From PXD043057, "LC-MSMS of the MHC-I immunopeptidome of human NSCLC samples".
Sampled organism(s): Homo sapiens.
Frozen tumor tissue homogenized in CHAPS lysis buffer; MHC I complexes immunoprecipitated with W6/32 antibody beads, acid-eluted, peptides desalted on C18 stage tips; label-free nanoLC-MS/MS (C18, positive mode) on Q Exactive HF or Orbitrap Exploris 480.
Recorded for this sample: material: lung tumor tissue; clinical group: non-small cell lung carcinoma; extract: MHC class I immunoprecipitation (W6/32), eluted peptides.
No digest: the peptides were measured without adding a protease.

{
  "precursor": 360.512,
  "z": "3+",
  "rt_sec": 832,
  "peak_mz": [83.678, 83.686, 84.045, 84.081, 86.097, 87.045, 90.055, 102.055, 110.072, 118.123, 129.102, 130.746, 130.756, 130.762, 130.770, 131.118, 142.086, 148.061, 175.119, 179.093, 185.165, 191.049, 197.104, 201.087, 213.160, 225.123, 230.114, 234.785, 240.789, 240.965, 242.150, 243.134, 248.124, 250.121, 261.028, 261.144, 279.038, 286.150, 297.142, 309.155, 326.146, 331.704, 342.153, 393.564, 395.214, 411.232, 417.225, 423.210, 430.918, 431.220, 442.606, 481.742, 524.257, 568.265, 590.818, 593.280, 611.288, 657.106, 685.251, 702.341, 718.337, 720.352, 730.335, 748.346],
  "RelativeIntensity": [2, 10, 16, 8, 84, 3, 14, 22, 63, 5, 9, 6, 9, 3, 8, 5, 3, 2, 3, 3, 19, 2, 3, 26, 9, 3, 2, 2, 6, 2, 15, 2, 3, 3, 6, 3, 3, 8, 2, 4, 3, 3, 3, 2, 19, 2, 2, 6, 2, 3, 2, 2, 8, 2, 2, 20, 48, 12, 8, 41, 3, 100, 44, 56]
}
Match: REHTSHLEA [confident]
Chemical formula: C44H70N16O16
Monoisotopic mass: 1078.5156 Da
Matched intensity: 68%
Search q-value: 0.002
Order taken from the database: R1-E2
Fragment assignments: Imm-E-H2O (84.05), Imm-L/I (86.10), y1+ (90.06), Imm-E (102.06), Imm-H (110.07), y2-H2O+ (201.09), int LE-H2O (225.12), int LE (243.13), b2+ (286.15), b5-H2O++ (297.14), int HTS (326.15), a3+ (395.21), b3+ (423.21), b7++ (431.22), b4+ (524.26), b5-H2O+ (593.28), b5+ (611.29), a6+ (720.35), b6-H2O+ (730.34), b6+ (748.35)